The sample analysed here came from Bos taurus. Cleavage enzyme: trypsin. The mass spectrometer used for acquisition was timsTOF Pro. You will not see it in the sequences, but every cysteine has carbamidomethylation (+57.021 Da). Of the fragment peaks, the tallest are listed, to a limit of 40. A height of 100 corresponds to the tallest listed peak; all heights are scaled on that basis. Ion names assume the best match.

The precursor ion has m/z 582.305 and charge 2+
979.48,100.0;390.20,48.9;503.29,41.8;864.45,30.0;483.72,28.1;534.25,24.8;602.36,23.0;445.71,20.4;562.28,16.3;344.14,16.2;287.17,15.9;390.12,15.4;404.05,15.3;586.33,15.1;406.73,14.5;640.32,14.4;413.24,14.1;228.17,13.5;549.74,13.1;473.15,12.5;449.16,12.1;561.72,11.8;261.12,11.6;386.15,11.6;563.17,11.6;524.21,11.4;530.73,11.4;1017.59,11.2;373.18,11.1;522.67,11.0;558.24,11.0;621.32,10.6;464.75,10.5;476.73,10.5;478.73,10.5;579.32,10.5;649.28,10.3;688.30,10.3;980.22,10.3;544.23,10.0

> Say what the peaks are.
390.20 [y_4]; 503.29 [y_5 +L]; 602.36 [y_6 +V]; 864.45 [y_8 +DF]; 979.48 [y_9 +D]; 544.23 [b_5-H2O]

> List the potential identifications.
ALDDFVLGSAR (99%)

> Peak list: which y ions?
y4, y5, y6, y8 and y9.

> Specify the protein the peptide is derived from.
PRA1 family protein 2 (PRAF2, Q2KHX3), residues 11 to 21.